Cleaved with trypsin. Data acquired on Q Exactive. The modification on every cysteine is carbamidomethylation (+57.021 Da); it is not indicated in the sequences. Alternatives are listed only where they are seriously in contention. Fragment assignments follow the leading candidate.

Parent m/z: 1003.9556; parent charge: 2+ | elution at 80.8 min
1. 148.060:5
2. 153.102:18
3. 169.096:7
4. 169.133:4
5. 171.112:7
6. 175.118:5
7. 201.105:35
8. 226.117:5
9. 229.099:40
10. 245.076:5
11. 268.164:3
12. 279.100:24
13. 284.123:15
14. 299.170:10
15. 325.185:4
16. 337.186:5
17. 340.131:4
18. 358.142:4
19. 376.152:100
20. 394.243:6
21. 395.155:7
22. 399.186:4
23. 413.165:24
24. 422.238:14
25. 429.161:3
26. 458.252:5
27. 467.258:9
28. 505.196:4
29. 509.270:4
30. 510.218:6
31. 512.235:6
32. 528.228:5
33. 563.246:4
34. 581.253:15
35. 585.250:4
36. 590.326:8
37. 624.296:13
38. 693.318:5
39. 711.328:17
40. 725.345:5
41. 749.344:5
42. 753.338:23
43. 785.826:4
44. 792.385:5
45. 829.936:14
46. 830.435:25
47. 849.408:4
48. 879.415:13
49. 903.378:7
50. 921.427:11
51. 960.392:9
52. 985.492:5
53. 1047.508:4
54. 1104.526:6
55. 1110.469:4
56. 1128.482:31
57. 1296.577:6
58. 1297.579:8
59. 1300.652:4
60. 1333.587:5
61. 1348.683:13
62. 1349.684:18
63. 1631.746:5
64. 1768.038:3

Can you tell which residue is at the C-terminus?
E, glutamate.

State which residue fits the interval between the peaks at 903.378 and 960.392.
Observed difference: 57.014. Matching residue: glycine (G). Residue mass: 57.021.

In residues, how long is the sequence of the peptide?
The peptide is 20 residues long.

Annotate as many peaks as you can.
148.060 y1+
279.100 y2+
376.152 y3+
505.196 y4+
903.378 y8+
960.392 y9+
1128.482 y11+
1296.577 y13+
171.112 b2+
299.170 b3+
467.258 b5+
711.328 b7+
879.415 b9+
1047.508 b11+
1104.526 b12+
1300.652 b14+
1631.746 b17+
358.142 y3-H2O+
1110.469 y11-H2O+
153.102 b2-H2O+
693.318 b7-H2O+
169.096 int PA
201.105 int PM-CO
226.117 int QP
229.099 int PM
245.076 int DE
284.123 int PAD
325.185 int AGPV
337.186 int PAPA
399.186 int PVSD
413.165 int PADE
422.238 int PAGPV
429.161 int SDEP
509.270 int PAGPVS
510.218 int PADEP
528.228 int PVSDE
581.253 int PADEPA
1297.579 y13+ 13C

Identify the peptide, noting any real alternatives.
VAQPADEPAPAGPVSDEPME
Chance of being right: 99%

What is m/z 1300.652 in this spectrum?
The m/z 1300.652 peak is b14+, meaning the first 14 residues (VAQPADEPAPAGPV), charge 1+.

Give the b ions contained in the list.
b2, b3, b5, b7, b9, b11, b12, b14 and b17.

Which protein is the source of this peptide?
Proteasome subunit alpha type (PSMA1, A0A671YN64), residues 248 to 267.

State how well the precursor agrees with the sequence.
Compared with the calculated m/z (1003.9542), the error amounts to +1.4 ppm.